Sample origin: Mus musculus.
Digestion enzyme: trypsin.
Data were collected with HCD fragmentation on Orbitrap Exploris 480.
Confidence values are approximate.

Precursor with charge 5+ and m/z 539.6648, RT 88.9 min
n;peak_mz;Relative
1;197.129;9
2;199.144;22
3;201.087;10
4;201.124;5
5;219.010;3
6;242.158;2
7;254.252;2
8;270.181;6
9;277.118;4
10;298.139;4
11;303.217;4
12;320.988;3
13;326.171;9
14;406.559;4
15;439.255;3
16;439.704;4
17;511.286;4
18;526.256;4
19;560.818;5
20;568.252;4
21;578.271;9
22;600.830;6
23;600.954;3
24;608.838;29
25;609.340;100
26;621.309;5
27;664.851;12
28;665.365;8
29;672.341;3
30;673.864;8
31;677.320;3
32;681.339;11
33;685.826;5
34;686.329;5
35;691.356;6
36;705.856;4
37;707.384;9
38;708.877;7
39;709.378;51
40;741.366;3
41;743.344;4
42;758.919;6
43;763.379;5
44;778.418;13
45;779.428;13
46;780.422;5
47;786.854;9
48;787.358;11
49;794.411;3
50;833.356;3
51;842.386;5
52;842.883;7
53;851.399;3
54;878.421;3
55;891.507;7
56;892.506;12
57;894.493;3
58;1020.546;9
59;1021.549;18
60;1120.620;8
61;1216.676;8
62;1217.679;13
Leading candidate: TVPGHEFLLQSDEETELRDWHR (90%)
PTMs: none; Theoretical neutral mass: 2693.2834 Da; Matched intensity: 12%; Bond coverage: 6 of 21; From protein: ArhGAP9 (Arhgap9, Q1HDU4); Position in protein: 320-341; Residues the ladder does not order: T1-V2, P3-E6, F7-Q10, E13-T15, E16-R22
Peak annotations: 201.124 b2 | 270.181 a3 | 298.139 y4-H2O 2+ | 621.309 b6 | 677.320 y10-NH3 2+ | 685.826 y10 2+ | 686.329 y10 2+ isotope | 743.344 y11 2+ | 786.854 y12 2+ | 787.358 y12 2+ isotope | 842.386 b15 2+ | 842.883 b15 2+ isotope
Apparently also in the isolation window: VVAEPVELAQEFRK (3+, m/z 538.97): 199.144 b2 | 303.217 y2 | 707.384 y5 | 778.418 y6 | 891.507 y7 | 1020.546 y8 | 1216.676 y10